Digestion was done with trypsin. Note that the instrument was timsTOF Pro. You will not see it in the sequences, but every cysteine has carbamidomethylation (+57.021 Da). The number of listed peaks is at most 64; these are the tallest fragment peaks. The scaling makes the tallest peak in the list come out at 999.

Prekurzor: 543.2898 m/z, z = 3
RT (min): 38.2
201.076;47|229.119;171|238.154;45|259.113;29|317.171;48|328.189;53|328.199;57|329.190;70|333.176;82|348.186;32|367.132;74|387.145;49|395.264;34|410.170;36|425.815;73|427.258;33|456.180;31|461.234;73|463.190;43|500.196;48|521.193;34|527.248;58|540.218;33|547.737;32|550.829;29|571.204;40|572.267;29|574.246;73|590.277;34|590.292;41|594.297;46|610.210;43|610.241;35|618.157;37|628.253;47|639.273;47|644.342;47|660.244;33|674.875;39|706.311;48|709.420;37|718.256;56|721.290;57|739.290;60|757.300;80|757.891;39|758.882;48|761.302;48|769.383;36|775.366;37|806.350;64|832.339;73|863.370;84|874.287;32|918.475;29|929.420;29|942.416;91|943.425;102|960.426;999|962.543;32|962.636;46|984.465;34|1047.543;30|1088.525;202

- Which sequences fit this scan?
  #1 IDLVVKPGTDEGAEGK	99%

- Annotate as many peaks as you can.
  229.119 [b2], 333.176 [y3], 461.234 [y5], 500.196 [internal PGTDE], 572.267 [y6-H2O], 590.277 [y6], 594.297 [y12^2], 757.891 [y15^2], 806.350 [y8], 863.370 [y9], 942.416 [y10-H2O], 943.425 [y10-H2O+i], 960.426 [y10], 1088.525 [y11]

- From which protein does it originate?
  Complement C3 (A0A674B3H0, Salmo trutta), residues 1671 to 1686 (shared; other genes: 1).

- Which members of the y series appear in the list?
  y3, y5, y6, y8, y9, y10, y11, y12 and y15.

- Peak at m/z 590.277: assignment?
  For m/z 590.277, the assignment is y6: the last 6 residues (EGAEGK), charge 1+.